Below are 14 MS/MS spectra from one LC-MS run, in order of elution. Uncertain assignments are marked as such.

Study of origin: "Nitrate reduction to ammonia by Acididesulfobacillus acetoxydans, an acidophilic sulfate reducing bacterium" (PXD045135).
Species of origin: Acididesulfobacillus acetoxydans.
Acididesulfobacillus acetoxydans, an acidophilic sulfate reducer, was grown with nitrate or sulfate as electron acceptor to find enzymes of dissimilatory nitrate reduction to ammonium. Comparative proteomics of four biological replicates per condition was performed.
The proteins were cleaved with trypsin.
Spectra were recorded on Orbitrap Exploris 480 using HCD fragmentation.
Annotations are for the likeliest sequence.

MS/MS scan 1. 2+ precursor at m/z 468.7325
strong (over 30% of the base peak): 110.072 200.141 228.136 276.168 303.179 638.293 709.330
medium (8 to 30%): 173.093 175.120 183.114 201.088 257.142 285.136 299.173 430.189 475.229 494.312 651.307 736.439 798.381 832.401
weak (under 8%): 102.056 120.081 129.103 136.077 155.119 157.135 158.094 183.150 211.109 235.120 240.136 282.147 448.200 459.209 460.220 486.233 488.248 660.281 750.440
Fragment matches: y1 175.120, y2 303.179, y4 475.229, y5 638.293, y6 709.330, b2 228.136, b3 299.173, y1-17 158.094, b2-17 211.109, b3-17 282.147, a2 200.141, prec-17^2 460.220, imm Y 136.077
Peptide call: NLAYGDQR (99%)
Modified residues: none; Theoretical neutral mass: 935.4461 Da; Explained intensity: 53%; Species: Acididesulfobacillus acetoxydans; Precursor neutral mass: 935.450 Da; Order not fixed by the main ion series: N1-L2, G5-D6
Likely also present: HFYPDTR (2+, m/z 468.22): y2 276.168, b2 285.136, b3 448.200, y4 488.248, b5 660.281, y6 798.381

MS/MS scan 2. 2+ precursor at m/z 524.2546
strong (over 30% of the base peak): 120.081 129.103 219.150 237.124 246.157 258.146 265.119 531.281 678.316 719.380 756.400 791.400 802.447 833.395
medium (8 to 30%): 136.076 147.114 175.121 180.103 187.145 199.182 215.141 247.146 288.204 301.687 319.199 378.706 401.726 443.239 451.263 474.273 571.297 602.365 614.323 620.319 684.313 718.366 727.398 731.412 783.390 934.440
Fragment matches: y1 175.121, y5 684.313, y6 783.390, b2 265.119, y5-64 620.319, y6-64 719.380, a2 237.124, imm Y 136.076
Peptide call: TYVYQAM(ox)R (90%)
Modified residues: oxidation on M7; Theoretical neutral mass: 1046.4855 Da; Explained intensity: 19%; Species: Acididesulfobacillus acetoxydans; Precursor neutral mass: 1046.495 Da; Order not fixed by the main ion series: T1-Y2, Y4-M7
Likely also present: ITDFQGNPR (2+, m/z 524.27): b2 215.141, y4 443.239, y5 571.297, y6 718.366, y7 833.395, y8 934.440

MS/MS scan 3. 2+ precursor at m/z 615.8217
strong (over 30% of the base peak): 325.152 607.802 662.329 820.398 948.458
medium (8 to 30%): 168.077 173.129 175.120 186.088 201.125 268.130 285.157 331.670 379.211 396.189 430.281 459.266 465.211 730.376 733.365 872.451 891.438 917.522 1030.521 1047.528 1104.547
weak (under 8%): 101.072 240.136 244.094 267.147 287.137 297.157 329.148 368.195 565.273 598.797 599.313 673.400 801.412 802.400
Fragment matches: y1 175.120, y6 730.376, y7 801.412, y8 872.451, y10 1030.521, b2 201.125, y2-17 287.137, a2 173.129
Peptide call: TVSAAAPDLTER (90%)
Modified residues: none; Theoretical neutral mass: 1229.6252 Da; Explained intensity: 13%; Species: Acididesulfobacillus acetoxydans; Precursor neutral mass: 1229.629 Da; Order not fixed by the main ion series: T1-V2, S3-A4, P7-E11
Likely also present: QGVGASAPGEFGR (2+, m/z 616.81): b2 186.088, b3 285.157, y3 379.211, y5 565.273, y6 662.329, y7 733.365, y8 820.398, y9 891.438, y10 948.458, y11 1047.528, y12 1104.547

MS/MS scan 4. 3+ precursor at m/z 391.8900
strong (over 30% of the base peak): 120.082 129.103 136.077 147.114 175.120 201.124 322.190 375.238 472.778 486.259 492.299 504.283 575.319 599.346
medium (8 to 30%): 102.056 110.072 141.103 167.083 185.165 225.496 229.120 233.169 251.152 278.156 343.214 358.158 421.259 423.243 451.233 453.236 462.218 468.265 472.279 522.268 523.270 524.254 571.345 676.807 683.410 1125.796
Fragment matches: y1 175.120, y3 375.238, y4 504.283, y5 575.319, b4 486.259, b5 599.346, a5 571.345, imm E 102.056
Peptide call: KIDELAESIR (99%)
Modified residues: none; Theoretical neutral mass: 1172.6401 Da; Explained intensity: 35%; Species: Acididesulfobacillus acetoxydans; Precursor neutral mass: 1172.648 Da; Order not fixed by the main ion series: K1-E4, S8-I9

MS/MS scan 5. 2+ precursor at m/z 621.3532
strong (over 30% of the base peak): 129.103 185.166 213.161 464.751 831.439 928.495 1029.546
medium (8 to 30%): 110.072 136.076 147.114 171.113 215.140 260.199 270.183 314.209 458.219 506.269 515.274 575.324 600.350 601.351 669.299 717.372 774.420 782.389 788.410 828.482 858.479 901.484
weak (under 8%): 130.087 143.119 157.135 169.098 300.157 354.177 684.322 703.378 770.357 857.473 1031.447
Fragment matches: y1 147.114, y2 260.199, y4 575.324, y5 703.378, y6 774.420, y7 831.439, y8 928.495, y8^2 464.751, y9 1029.546, y9^2 515.274, b2 213.161, b3 314.209, y1-18 129.103, y1-17 130.087, y9-18^2 506.269, a2 185.166, internal-LT 215.140, internal-PGAQ 354.177, internal-PGAQWE 669.299
Peptide call: VLTPGAQWEIK (99%)
Modified residues: none; Theoretical neutral mass: 1240.6816 Da; Explained intensity: 74%; Species: Acididesulfobacillus acetoxydans; Precursor neutral mass: 1240.692 Da; Order not fixed by the main ion series: V1-L2, W8-E9

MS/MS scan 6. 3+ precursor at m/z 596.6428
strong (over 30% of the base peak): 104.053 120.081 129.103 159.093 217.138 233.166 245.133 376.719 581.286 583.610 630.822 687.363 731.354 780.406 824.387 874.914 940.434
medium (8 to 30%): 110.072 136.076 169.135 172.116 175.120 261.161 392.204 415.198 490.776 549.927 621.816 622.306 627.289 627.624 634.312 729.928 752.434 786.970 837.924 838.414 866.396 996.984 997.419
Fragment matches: y1 175.120, y9^2 581.286, y10^2 630.822, y11^2 687.363, y12^2 780.406, y13^2 837.924, b3 415.198, y10-18^2 621.816, y10-17^2 622.306, imm W 159.093
Peptide call: LDWLVSAEEEERRR (90%)
Modified residues: none; Theoretical neutral mass: 1786.8962 Da; Explained intensity: 26%; Precursor neutral mass: 1786.907 Da; Order not fixed by the main ion series: S6-R13

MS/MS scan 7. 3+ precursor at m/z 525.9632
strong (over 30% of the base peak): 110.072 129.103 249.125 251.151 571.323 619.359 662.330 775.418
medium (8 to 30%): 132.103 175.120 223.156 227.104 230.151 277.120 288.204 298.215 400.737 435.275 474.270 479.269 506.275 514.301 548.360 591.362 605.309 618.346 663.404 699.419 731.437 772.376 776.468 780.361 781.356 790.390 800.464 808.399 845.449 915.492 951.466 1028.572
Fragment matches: y5 618.346, y6 731.437, y8^2 479.269, b4 506.275, b5 619.359, b7 845.449, y1-18 129.103, a5 591.362
Peptide call: RVYSLPELTEIQK (90%)
Modified residues: none; Theoretical neutral mass: 1574.8668 Da; Explained intensity: 20%; Species: Acididesulfobacillus acetoxydans; Precursor neutral mass: 1574.868 Da; Order not fixed by the main ion series: R1-S4, P6-E7, T9-K13
Likely also present: HLALILDTKGPEIR (3+, m/z 525.98): y1 175.120, b2 251.151, y2 288.204, b4 435.275, y4 514.301, b5 548.360, y5 571.323, y6 699.419, b7 776.468, y7 800.464, y8 915.492, y9 1028.572

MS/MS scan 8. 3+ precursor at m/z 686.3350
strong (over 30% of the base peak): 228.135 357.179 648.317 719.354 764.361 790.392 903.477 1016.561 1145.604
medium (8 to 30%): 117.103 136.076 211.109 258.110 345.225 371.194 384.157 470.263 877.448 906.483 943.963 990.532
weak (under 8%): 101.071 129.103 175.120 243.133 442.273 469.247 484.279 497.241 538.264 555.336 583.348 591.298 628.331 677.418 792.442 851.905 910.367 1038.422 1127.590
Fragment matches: y1 175.120, y5 677.418, y6 792.442, y7 906.483, b7 910.367, b8 1038.422, imm Q 101.071
Peptide call: KENM(ox)DFEQINDFLNKR (90%)
Modified residues: oxidation on M4; Theoretical neutral mass: 2055.9684 Da; Explained intensity: 6%; Species: Acididesulfobacillus acetoxydans; Precursor neutral mass: 2055.983 Da; Order not fixed by the main ion series: K1-E7, F12-K15
Likely also present: VQELLAAGMDVAR (2+, m/z 686.87): b2 228.135, y3 345.225, b3 357.179, b4 470.263, b5 583.348, y5 591.298, y6 648.317, y7 719.354, y8 790.392, y9 903.477, y10 1016.561, b11 1127.590, y11 1145.604

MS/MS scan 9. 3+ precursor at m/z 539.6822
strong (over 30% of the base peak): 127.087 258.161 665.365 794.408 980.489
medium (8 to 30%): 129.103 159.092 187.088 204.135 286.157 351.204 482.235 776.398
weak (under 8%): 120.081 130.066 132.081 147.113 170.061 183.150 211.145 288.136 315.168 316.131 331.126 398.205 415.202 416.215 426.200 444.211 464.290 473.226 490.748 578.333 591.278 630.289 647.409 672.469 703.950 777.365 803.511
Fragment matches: y1 147.113, y8^2 464.290, y11^2 647.409, y12^2 703.950, b2 211.145, y1-18 129.103, a2 183.150
Peptide call: PLIPLRPLLEATRK (90%)
Modified residues: none; Theoretical neutral mass: 1616.0137 Da; Explained intensity: 7%; Precursor neutral mass: 1616.025 Da; Order not fixed by the main ion series: P1-L2, P4-R6, P7-R13
Likely also present: VWESNIFGK (2+, m/z 540.28): y2 204.135, b2 286.157, y3 351.204, b3 415.202, y5 578.333, y6 665.365, y7 794.408, y8 980.489

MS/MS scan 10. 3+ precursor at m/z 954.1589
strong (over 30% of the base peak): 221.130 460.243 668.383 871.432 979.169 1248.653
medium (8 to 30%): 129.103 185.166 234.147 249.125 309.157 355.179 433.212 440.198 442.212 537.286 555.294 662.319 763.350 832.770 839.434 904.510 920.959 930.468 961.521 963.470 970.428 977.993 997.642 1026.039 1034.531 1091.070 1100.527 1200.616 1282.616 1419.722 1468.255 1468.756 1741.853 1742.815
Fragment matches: y2 234.147, y4 460.243, y7 763.350, y9 963.470, y10 1100.527, y16 1741.853, y16^2 871.432, y17^2 920.959, y18^2 977.993, y19^2 1034.531, y20^2 1091.070, b2 249.125, y1-18 129.103, y16-64^2 839.434, b4-18 433.212, b6-18 662.319, a2 221.130
Peptide call: TFTTTQILNVPNLM(ox)GLHSLSTDPESK (90%)
Modified residues: oxidation on M14; Theoretical neutral mass: 2859.4324 Da; Explained intensity: 45%; Species: Acididesulfobacillus acetoxydans; Precursor neutral mass: 2859.455 Da; Order not fixed by the main ion series: T1-F2, T3-Q6, P11-L16, S18-L19, S20-D22, P23-E24, S25-K26

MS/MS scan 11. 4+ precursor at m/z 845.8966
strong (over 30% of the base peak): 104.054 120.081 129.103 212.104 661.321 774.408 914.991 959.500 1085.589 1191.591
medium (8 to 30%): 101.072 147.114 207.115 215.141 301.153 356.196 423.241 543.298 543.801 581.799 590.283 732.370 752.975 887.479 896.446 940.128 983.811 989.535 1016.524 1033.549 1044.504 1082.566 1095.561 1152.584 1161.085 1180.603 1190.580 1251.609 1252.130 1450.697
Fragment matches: y1 147.114, y9^2 423.241, y11 1033.549, y12 1180.603, y25^2 1251.609, y27^3 896.446, y28^3 940.128, y29^3 983.811, b4 301.153, y1-18 129.103, y10-17 959.500, y11-17 1016.524, y12-18^2 581.799, b3-18 212.104, imm Q 101.072, imm M 104.054, imm F 120.081
Peptide call: GTAAMMMANGSAQQAAAHWAKDFGMPGSISGISK (90%)
Modified residues: none; Theoretical neutral mass: 3379.5570 Da; Explained intensity: 40%; Species: Acididesulfobacillus acetoxydans; Precursor neutral mass: 3379.557 Da; Order not fixed by the main ion series: G1-A4, A8-N9, G10-D22, G24-M25, P26-S33

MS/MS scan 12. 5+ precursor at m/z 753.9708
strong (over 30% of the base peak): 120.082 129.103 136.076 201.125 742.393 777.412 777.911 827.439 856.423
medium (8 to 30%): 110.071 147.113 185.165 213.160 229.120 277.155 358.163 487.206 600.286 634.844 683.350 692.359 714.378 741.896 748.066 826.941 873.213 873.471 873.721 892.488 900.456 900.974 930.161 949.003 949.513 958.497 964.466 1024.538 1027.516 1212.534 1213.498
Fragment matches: y1 147.113, y23^3 856.423, b2 229.120, b3 358.163, b4 487.206, b5 600.286, y1-18 129.103, a2 201.125, imm H 110.071, imm F 120.082, imm Y 136.076
Peptide call: DLEELLQQTEGSGVDVYTHGEMLPAHYYPAFKK (60%)
Precursor neutral mass: 3764.818 Da

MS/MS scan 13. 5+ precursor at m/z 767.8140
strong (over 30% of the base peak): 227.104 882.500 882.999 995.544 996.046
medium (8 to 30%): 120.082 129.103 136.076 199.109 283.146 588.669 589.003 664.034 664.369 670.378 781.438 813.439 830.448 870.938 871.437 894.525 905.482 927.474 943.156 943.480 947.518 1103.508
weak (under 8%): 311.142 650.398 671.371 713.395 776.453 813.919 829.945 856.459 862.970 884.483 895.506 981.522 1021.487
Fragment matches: y7 813.439, y8 884.483, y14^2 829.945, y1-18 129.103, imm F 120.082, imm Y 136.076, y14^2+i 830.448
Peptide call: VKEPLPQEYQYFKEGQVLFTYLHLAPEPELTK (60%)
Precursor neutral mass: 3834.034 Da

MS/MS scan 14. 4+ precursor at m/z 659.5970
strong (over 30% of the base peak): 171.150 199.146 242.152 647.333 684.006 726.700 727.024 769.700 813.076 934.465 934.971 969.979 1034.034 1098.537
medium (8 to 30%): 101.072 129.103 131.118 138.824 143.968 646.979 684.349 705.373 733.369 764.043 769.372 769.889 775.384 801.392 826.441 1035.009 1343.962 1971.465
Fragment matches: y11^2 705.373, y12^2 769.889, y13^2 826.441, y15^2 934.465, y16^2 969.979, y16^3 646.979, y18^2 1098.537, y19^3 775.384, y20^3 813.076, b2 199.146, a2 171.150, internal-LQ 242.152, imm Q 101.072, y15^2+i 934.971
Peptide call: VVLQEQASELEKTAEELFERMR (90%)
Modified residues: none; Theoretical neutral mass: 2634.3323 Da; Explained intensity: 53%; Species: Acididesulfobacillus acetoxydans; Precursor neutral mass: 2634.359 Da; Order not fixed by the main ion series: E5-Q6, S8-E9, K12-R22